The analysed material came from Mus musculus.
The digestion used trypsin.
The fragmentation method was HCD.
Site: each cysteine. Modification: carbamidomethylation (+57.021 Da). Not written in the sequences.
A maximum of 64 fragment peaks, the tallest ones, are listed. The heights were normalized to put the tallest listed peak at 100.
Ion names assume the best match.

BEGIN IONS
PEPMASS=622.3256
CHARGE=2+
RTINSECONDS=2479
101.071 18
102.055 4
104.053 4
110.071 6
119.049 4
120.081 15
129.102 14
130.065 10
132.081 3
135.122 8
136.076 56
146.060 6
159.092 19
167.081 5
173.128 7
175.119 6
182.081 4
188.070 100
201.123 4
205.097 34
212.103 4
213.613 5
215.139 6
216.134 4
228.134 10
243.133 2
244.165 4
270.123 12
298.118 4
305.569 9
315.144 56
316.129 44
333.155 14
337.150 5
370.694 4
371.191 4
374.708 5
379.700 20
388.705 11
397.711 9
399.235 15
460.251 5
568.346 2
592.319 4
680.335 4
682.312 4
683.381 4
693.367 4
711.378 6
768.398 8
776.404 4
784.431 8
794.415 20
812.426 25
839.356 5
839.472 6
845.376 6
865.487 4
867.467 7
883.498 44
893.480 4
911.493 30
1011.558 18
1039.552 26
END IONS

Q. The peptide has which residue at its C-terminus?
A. The residue is tryptophan (W).

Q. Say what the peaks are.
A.
  205.097 y1
  333.155 y2
  243.133 b2
  399.235 b3
  711.378 b6
  812.426 b7
  911.493 b8
  1039.552 b9
  315.144 y2-H2O
  316.129 y2-NH3
  592.319 b5-H2O
  693.367 b6-H2O
  794.415 b7-H2O
  397.711 b7-H2O 2+
  893.480 b8-H2O
  102.055 a1
  215.139 a2
  683.381 a6
  784.431 a7
  883.498 a8
  1011.558 a9
  101.071 imm Q
  159.092 imm W

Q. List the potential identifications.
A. EIRPNTTVQW (0.99)